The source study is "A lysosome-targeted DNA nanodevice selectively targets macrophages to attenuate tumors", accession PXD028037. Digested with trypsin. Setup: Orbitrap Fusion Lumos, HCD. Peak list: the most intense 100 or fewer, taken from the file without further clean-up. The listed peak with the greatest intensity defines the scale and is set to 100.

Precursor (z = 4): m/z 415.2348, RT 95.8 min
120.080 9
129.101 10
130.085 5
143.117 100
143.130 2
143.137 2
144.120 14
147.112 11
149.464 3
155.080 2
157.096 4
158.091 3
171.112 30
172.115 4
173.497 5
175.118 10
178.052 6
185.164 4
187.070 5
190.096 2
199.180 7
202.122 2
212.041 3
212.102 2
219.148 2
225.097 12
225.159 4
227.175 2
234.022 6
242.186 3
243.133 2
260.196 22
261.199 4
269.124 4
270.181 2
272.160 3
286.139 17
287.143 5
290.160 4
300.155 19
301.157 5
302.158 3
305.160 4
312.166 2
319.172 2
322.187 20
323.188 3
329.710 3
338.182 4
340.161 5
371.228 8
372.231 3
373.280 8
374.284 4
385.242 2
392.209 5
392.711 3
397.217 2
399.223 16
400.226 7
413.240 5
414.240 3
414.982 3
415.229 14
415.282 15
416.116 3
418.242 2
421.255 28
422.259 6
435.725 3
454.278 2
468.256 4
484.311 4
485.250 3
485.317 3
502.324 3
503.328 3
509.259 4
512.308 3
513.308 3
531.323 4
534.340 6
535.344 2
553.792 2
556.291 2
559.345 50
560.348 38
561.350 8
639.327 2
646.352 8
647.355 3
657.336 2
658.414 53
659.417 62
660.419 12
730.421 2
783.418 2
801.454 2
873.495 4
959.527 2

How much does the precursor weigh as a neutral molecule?
By the relation M = (m/z − 1.00728) × 4, M is 1656.910 Da.

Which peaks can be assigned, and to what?
y_1 +R at 175.118; y_2 +F at 322.187; y_3 +V at 421.255; y_4 +L at 534.340; y_9 at 873.495; b_2 +HS at 225.097; b_3 +L at 338.182; b_4 +F at 485.250; b_5 +A at 556.291; b_6 +T at 657.336; y_1-NH3 at 158.091; y_2-NH3 at 305.160; b_6-H2O at 639.327; b_12-H2O++ at 553.792; imm. F at 120.080; y_2 isotope at 323.188; y_3 isotope at 422.259; y_4 isotope at 535.344

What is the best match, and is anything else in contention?
#1 HSLFATKPGGGALVFR	0.99